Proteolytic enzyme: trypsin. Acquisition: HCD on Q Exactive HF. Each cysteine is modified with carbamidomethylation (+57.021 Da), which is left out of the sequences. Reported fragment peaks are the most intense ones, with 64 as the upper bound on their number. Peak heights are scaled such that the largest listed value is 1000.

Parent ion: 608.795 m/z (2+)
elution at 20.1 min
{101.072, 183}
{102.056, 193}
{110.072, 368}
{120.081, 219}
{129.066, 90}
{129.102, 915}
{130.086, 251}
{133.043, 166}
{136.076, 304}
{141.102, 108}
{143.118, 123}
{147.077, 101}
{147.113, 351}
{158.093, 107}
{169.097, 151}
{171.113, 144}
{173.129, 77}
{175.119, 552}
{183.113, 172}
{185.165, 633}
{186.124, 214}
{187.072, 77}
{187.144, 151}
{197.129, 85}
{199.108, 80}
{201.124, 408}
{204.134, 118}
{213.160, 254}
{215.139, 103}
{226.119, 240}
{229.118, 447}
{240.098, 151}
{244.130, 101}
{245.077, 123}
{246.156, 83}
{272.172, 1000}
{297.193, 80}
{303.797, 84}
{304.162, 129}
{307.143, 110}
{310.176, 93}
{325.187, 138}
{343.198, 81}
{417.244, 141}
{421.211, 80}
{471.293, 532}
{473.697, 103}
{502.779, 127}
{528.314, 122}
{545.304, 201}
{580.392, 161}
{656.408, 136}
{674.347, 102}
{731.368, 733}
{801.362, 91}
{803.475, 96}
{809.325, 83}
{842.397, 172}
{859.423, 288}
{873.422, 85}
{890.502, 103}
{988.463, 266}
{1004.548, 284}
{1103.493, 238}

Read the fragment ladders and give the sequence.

The precursor m/z of 608.795 at charge 2+ translates to a neutral mass of 1215.575 Da.

Here is the y series, read from the C-terminus and starting from water plus a proton (19.018):
y1 175.119: +156.101 = R
y2 304.162: +129.043 = E
y3 417.244: +113.082 = L/I
y4 545.304: +128.060 = Q
y5 674.347: +129.043 = E
y6 731.368: +57.021 = G
y7 859.423: +128.055 = Q
y8 988.463: +129.040 = E
y9 1103.493: +115.030 = D
Remaining mass between the last y ion and MH+: 113.09 = L/I

The peptide comes out as LDEQGEQLER, calculated mass 1215.573 Da. These steps cannot tell L from I.

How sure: 99%
Fragment matches: 731.368 y6 | 175.119 y1 | 229.118 b2 | 201.124 a2 | 859.423 y7 | 988.463 y8 | 1103.493 y9 | 545.304 y4 | 102.056 immonium E | 101.072 immonium Q | 842.397 y7-NH3 | 417.244 y3 | 304.162 y2 | 158.093 y1-NH3 | 674.347 y5 | 421.211 y7-H2O 2+